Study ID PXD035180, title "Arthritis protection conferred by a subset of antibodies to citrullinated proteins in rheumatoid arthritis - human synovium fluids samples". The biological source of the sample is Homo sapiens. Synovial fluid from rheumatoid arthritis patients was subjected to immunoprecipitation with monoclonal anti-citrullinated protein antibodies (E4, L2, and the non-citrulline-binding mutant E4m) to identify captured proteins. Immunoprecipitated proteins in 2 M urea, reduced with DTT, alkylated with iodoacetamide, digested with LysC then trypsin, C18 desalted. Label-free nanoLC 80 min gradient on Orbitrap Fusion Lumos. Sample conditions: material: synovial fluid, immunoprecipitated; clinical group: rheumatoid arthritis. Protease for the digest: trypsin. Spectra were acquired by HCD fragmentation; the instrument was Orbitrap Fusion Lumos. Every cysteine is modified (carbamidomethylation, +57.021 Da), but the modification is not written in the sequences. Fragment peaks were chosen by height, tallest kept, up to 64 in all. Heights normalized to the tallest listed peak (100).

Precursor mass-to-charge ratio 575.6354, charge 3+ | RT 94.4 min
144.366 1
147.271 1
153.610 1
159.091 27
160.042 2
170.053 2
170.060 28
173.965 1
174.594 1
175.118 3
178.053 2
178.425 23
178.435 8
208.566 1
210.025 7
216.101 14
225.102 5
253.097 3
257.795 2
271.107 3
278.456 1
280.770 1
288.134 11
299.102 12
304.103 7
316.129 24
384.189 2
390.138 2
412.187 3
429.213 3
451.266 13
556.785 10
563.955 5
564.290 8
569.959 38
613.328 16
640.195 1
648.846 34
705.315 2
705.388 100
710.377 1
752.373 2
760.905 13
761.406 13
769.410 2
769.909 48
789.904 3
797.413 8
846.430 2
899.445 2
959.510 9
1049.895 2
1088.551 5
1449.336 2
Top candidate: WELALGRFWDYLR
How sure: 99%
Molecular formula: C84H117N21O19 | Calculated monoisotopic mass: 1723.8835 Da | Share of listed intensity explained: 63% | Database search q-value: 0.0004 | Source protein: Apolipoprotein E (APOE, P02649) | Protein positions: 44-56 | Species: Homo sapiens | Neutral mass: 1723.884 Da | Order not shown by the fragments: A4-L5, G6-R7, W9-D10, Y11-L12
Annotation:
* 175.12 = y1
* 451.27 = y3
* 752.37 = y5
* 899.45 = y6
* 556.79 = y8^2
* 648.85 = y10^2
* 705.39 = y11^2
* 769.91 = y12^2
* 316.13 = b2
* 429.21 = b3
* 760.91 = y12-18^2
* 288.13 = a2
* 569.96 = p-17^3
* 159.09 = imm. W
* 761.41 = y12-18^2 13C